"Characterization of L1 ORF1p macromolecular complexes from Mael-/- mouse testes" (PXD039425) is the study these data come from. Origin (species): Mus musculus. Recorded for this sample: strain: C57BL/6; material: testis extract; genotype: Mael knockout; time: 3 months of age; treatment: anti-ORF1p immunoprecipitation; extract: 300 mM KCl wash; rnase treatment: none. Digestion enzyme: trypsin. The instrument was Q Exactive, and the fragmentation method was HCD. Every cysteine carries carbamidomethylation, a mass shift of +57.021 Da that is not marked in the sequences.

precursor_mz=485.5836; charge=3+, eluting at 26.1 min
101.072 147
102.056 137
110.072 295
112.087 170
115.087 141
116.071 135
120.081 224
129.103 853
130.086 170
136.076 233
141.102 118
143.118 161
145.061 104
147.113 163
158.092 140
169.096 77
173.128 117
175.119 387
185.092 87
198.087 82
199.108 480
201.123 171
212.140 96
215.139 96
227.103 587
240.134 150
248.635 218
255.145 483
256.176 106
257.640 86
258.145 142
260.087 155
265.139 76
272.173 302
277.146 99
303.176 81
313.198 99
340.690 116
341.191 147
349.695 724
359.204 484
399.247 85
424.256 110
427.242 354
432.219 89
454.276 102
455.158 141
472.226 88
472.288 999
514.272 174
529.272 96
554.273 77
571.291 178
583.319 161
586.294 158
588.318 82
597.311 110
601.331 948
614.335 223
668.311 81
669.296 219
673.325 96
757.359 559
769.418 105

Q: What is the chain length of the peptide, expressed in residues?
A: It has 14 residues.

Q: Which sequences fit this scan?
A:
1. RVGNSGDAPELSPR (0.99)

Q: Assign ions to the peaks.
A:
102.056,imm(E)
112.087,imm(R-NH3)
120.081,b2-NH3++
141.102,int(AP-CO)
145.061,int(SG)
158.092,y1-NH3
169.096,int(AP)
173.128,int(LS-CO)
175.119,y1
185.092,int(SP)
199.108,int(PE-CO)
201.123,int(LS)
227.103,int(PE)
248.635,b5-H2O++
255.145,y2-NH3
256.176,b2
257.640,b5++
260.087,int(SGD)
272.173,y2
277.146,b6-H2O++
313.198,b3
340.690,y6-H2O++
341.191,y3-H2O
349.695,y6++
359.204,y3
399.247,a4
427.242,b4
454.276,y4-H2O
472.288,y4
514.272,b5
554.273,b6-NH3
571.291,b6
583.319,y5-H2O
601.331,y5
668.311,b7-H2O
669.296,b7-NH3
757.359,b8
769.418,y7

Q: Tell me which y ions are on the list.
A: y1, y2, y3, y4, y5, y6 and y7.

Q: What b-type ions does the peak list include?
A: b2, b3, b4, b5, b6 and b8.